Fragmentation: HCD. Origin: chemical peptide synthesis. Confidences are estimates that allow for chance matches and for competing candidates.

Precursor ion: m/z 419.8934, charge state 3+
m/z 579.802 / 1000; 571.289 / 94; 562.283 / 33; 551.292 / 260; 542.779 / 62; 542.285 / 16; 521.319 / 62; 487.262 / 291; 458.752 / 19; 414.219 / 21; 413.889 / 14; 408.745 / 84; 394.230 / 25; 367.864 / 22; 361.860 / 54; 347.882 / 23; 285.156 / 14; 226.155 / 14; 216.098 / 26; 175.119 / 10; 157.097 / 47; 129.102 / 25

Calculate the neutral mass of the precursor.
1256.658 Da; that is (m/z − 1.00728) times 3.

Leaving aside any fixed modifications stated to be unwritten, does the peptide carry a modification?
Negative.

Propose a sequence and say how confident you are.
- VGQGENQRITR - secure

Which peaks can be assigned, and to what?
129.10 a2, 157.10 b2, 175.12 y1, 285.16 b3, 367.86 y9+++, 394.23 y6++, 413.89 precursor-H2O+++, 414.22 precursor-NH3+++, 458.75 y7++, 487.26 y8++, 542.29 b10++, 542.78 y9-NH3++, 551.29 y9++, 571.29 y10-NH3++, 579.80 y10++